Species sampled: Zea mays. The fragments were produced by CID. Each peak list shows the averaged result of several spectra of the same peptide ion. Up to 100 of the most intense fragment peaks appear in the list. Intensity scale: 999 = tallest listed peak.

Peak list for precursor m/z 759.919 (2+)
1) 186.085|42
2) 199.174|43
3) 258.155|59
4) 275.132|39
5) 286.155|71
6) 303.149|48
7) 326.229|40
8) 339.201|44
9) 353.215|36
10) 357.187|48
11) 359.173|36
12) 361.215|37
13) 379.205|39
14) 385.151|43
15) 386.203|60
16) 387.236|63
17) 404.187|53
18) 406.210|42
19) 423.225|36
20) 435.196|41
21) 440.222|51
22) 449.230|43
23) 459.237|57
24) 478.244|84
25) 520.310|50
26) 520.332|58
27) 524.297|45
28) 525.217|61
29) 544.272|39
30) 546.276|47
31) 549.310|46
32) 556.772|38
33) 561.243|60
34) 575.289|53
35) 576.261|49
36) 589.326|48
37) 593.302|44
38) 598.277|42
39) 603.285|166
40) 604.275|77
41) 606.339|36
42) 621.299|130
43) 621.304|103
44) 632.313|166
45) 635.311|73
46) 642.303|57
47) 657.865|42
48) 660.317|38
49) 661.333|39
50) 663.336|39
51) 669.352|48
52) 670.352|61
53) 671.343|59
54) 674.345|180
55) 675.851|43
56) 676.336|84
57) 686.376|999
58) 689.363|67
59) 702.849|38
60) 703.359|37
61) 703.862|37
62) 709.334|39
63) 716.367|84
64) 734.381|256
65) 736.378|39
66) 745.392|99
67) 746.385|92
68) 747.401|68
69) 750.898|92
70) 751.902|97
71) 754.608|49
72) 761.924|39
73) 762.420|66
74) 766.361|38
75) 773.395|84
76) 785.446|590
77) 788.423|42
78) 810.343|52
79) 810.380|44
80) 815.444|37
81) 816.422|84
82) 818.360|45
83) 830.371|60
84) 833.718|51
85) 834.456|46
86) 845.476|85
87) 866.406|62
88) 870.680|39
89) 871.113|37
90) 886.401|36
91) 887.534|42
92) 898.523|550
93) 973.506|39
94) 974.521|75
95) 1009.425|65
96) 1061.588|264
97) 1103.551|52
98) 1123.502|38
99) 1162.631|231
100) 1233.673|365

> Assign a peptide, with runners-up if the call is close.
  WVATYLVPLDVSR (very high, 99%)

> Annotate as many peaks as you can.
y(3) (361.215) | y(5) (589.326) | y(6) (686.376) | y(7) (785.446) | y(8) (898.523) | y(9) (1061.588) | y(10) (1162.631) | y(11) (1233.673) | b(2) (286.155) | b(3) (357.187) | b(5) (621.304) | b(6) (734.381) | y(6)-17 (669.352) | y(12)-18^2+ (657.865) | b(4)-18 (440.222) | b(5)-18 (603.285) | b(6)-18 (716.367) | b(7)-18 (815.444) | a(2) (258.155) | a(5) (593.302) | precursor-18^2+ (750.898) | ATYL internal (449.230)

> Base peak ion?
m/z 686.376 is labelled y(6), which refers to the last 6 residues (PLDVSR), charge 1+.